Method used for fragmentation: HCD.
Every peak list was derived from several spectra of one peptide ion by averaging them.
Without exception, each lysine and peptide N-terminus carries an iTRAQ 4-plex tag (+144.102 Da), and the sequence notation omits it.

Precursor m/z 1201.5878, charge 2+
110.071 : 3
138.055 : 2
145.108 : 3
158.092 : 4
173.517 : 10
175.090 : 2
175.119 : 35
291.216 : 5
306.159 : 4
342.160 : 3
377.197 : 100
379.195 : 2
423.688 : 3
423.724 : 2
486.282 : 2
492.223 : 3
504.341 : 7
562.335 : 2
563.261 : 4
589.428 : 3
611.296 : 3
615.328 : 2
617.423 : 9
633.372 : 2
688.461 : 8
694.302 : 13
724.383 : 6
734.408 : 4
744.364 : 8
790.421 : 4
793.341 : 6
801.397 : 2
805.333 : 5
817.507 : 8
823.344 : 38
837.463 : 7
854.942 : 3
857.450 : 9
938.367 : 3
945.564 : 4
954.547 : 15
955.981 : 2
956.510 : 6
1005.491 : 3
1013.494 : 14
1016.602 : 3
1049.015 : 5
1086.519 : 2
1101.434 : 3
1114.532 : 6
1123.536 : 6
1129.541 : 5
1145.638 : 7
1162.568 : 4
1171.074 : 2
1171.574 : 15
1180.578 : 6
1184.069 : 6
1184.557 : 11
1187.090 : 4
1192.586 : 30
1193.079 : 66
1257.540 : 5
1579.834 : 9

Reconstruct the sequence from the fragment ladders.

Neutral mass 2401.161 Da (precursor m/z 1201.5878, 2+).

Reading the y ions from the C-terminus, with water plus a proton (19.018) as the start:
y1 175.119: +156.101 = R
y2 306.159: +131.040 = M
y3 377.197: +71.038 = A
y4 492.223: +115.026 = D
y5 563.261: +71.038 = A
y6 694.302: +131.041 = M
y7 823.344: +129.042 = E
y8 938.367: +115.023 = D
y9 1101.434: +163.067 = Y
y10 1257.540: +156.106 = R
From the end of the y ladder to the whole peptide (MH+): 1144.63 = residues left unassigned

b series | from N-terminus | start H+ (1.007):
b2 504.341: +503.334 = tentatively K(+144.10) + S, after taking off the terminal +144.10, order unknown
b3 617.423: +113.082 = L/I
b4 688.461: +71.038 = A
b5 817.507: +129.046 = E
b6 945.564: +128.057 = Q
b7 1016.602: +71.038 = A
b8 1145.638: +129.036 = E
b ion 1579.834: +434.196 = residues left unassigned

These steps get as far as (503.334 Da)LAEQAERYDEMADAMR, leaving the gaps open. Mass does not tell L from I, so L stands for either.

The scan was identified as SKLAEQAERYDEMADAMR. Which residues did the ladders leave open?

503.334 = (+144.10)-SK(+144.10) (calculated 503.331)
Total: 2401.161 Da calculated, 2401.161 Da from the precursor.

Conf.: 0.99
Assigned peaks: [(175.119, "y1 +R"), (306.159, "y2 +M"), (377.197, "y3 +A"), (492.223, "y4 +D"), (563.261, "y5 +A"), (694.302, "y6 +M"), (823.344, "y7 +E"), (938.367, "y8 +D"), (1101.434, "y9 +Y"), (1257.540, "y10 +R"), (793.341, "y13^2+ +QAE"), (504.341, "b2 +SK"), (617.423, "b3 +L"), (688.461, "b4 +A"), (817.507, "b5 +E"), (945.564, "b6 +Q"), (1016.602, "b7 +A"), (1145.638, "b8 +E"), (1579.834, "b11 +RYD"), (790.421, "b11^2+"), (854.942, "b12^2+ +E"), (955.981, "b14^2+ +MA"), (1013.494, "b15^2+ +D"), (1049.015, "b16^2+ +A"), (1114.532, "b17^2+ +M"), (158.092, "y1-NH3"), (805.333, "y7-H2O"), (589.428, "a3"), (1192.586, "prec-H2O^2+"), (1193.079, "prec-NH3^2+"), (145.108, "whole tag")]